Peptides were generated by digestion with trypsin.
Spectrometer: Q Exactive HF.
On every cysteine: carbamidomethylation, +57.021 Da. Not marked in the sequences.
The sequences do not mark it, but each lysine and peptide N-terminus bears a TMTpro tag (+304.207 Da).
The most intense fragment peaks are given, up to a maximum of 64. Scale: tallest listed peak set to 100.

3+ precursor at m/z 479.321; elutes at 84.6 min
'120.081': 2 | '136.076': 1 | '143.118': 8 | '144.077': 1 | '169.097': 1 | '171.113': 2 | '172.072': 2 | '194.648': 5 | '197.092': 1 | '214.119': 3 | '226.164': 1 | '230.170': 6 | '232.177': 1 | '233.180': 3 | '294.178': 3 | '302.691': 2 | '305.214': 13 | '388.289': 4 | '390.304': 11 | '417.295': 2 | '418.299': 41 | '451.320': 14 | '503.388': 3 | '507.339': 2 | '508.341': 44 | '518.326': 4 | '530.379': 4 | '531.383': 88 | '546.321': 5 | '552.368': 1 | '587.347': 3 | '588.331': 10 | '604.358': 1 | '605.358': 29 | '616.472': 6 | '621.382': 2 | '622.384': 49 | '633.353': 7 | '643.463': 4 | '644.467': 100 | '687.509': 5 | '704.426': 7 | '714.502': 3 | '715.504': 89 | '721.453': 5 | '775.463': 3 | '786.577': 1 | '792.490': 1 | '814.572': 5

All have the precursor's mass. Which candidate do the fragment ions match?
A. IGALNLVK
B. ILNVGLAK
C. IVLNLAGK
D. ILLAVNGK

The answer is D. The number of matched b and y ions is 3 for A, 4 for B, 4 for C and 11 for D.

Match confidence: good
Close rivals: IILAVNGK (speculative)
Peak labels for the first candidate: 644.47: b3; 715.50: b4; 531.38: b2; 622.38: y3; 508.34: y2; 418.30: b1; 605.36: y3-NH3; 451.32: y1; 305.21: tag ion; 390.30: a1; 143.12: int(AV-CO); 704.43: y4-NH3; 616.47: a3; 721.45: y4; 814.57: b5; 687.51: a4; 503.39: a2; 214.12: int(VN); 775.46: y5-NH3; 171.11: int(AV); 172.07: int(NG); 792.49: y5; 144.08: int(NG-CO); 226.16: y1^2+; 786.58: a5